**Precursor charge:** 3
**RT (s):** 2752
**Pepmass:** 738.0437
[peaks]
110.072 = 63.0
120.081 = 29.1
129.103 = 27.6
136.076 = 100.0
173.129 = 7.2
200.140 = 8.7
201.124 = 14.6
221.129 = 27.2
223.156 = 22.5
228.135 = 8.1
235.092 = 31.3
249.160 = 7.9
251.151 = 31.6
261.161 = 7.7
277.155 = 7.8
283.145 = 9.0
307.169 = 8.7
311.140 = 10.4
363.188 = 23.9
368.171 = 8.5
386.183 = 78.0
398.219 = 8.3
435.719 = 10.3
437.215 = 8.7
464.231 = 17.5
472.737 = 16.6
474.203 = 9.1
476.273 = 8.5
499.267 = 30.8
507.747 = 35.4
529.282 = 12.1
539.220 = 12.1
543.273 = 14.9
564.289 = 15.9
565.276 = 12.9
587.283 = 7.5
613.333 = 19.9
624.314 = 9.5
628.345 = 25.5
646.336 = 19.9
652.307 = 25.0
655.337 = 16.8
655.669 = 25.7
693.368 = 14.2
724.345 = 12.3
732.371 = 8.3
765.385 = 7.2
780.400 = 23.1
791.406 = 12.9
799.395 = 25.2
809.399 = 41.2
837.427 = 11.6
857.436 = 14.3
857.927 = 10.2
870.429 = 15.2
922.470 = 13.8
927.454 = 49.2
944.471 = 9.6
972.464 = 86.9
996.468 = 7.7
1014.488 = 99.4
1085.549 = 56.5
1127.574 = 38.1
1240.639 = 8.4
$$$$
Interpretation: TFHIFYYLLSGAGEHLKTD
Posterior probability: 99%
PTMs: none
Elemental formula: C105H150N24O29
Calculated monoisotopic mass: 2211.1001 Da
Cleavages seen: 15 of 18
Source protein: Myosin-9 (MYH9, P35579)
Measured neutral mass: 2211.109 Da
Order taken from the database: T1-F2, G13-E14, T18-D19
Interpreted peaks:
* 110.072 = imm H
* 120.081 = imm F
* 136.076 = imm Y
* 173.129 = int LS-CO
* 201.124 = int LS
* 221.129 = a2+
* 223.156 = int HI-CO
* 235.092 = y2+
* 249.160 = int YL-CO
* 251.151 = int HI
* 261.161 = int IF
* 277.155 = int YL
* 283.145 = int FY-CO
* 307.169 = y5++
* 311.140 = int FY
* 363.188 = y3+
* 368.171 = b3-H2O+
* 386.183 = b3+
* 398.219 = int FHI
* 435.719 = y8++
* 437.215 = int GEHL
* 464.231 = y9++
* 474.203 = int FYY
* 476.273 = y4+
* 499.267 = b4+
* 507.747 = y10++
* 543.273 = b8++
* 564.289 = y11++
* 587.283 = int IFYY
* 613.333 = y5+
* 646.336 = b5+
* 655.337 = y17+++
* 655.669 = y17+++ isotope
* 732.371 = prec-NH3+++
* 799.395 = y7+
* 809.399 = b6+
* 857.436 = y15++
* 870.429 = y8+
* 927.454 = y9+
* 944.471 = a7+
* 972.464 = b7+
* 996.468 = y10-H2O+
* 1014.488 = y10+
* 1085.549 = b8+
* 1127.574 = y11+

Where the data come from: Sample source (organism): Homo sapiens. The sample: strain: HUVEC; material: endothelial cell lysate immunoprecipitate; treatment: VEGF; time: 60 min; extract: control IP (mouse IgG); method: nanoLC-MS/MS Q Exactive, label-free DDA. Fragmented using HCD.